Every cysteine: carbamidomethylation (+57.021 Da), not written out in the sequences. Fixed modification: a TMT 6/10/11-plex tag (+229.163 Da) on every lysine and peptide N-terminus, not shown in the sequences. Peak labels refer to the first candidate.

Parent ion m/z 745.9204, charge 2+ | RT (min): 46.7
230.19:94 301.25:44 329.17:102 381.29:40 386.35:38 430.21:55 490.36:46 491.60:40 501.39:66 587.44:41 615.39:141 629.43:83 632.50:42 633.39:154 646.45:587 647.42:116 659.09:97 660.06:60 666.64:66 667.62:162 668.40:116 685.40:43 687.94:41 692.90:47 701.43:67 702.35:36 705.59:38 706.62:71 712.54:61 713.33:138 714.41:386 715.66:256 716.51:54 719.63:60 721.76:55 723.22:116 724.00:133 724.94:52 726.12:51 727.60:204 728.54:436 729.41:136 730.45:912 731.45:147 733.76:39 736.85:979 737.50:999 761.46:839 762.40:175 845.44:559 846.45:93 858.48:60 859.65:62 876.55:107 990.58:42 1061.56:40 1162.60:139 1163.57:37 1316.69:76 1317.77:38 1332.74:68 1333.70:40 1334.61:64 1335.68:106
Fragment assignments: y3 +KNR at 646.45, y4 +D at 761.46, y4++ at 381.29, y5 +N(deam) at 876.55, y6 +N at 990.58, y7 +A at 1061.56, y8 +T at 1162.60, b1 +V at 329.17, b2 +T at 430.21, b3 +A at 501.39, b4 +N at 615.39, b5 +N(deam) at 730.45, b6 +D at 845.44, b8 +KN at 1316.69, b8++ at 659.09, y3-NH3 at 629.43, y5-H2O at 858.48, b5-H2O at 712.54, b5-NH3 at 713.33, a1 at 301.25, a4 at 587.44, p-H2O++ at 736.85, y3 M+1 at 647.42, b5 M+1 at 731.45, y4 M+1 at 762.40, b6 M+1 at 846.45, y8 M+1 at 1163.57, b8 M+1 at 1317.77
Candidate: VTANN(deam)DKNR
Chance of being right: 0.99
Calculated mass: 1489.8255 Da | Mass error: +0.5 ppm | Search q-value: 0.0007 | Protein: Filamin-A (FLNA, P21333) | Position in protein: 332-340

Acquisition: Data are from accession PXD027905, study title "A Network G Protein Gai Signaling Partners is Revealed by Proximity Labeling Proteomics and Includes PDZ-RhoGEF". Source organism: Homo sapiens. The peptides result from digestion with trypsin. Spectra were recorded on Orbitrap Fusion using CID fragmentation. MS2 resolution: low (0.5 m/z tolerance).